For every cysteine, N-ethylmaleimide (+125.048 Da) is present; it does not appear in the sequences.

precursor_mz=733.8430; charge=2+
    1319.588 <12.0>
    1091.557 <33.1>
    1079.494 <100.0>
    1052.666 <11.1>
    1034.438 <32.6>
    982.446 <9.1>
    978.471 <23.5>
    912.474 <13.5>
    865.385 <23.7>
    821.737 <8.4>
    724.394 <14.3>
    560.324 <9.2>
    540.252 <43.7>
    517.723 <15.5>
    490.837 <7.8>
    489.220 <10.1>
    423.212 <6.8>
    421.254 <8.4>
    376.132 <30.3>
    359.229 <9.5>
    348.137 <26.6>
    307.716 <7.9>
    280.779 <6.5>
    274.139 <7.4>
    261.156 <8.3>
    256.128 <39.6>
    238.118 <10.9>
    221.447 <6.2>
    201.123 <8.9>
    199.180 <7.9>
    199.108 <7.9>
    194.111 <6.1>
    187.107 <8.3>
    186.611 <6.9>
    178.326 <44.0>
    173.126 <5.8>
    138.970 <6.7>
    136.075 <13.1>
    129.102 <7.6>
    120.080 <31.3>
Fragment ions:
m/z 261.156: y2 +NK
m/z 865.385: y6
m/z 978.471: y7 +I
m/z 1091.557: y8 +I
m/z 376.132: b2 +FC
m/z 489.220: b3 +I
m/z 129.102: y1-H2O
m/z 348.137: a2
m/z 120.080: imm. F
m/z 136.075: imm. Y
Shortlist:
1. FCIICNYVNK (99%)
Modifications: only the fixed ones; Elemental formula: C67H99N15O18S2; Precursor error: -1.3 ppm; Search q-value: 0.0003; Measured neutral mass: 1465.671 Da; Residues the ladder does not order: F1-C2, C5-V8, N9-K10

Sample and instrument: The study covers Yarrowia lipolytica and Rhodotorula toruloides. Recorded for this sample: strain: IFO0880; material: cells; method: label-free data-dependent acquisition, Orbitrap Fusion Lumos. Digestion protease: trypsin. The fragments were produced by HCD.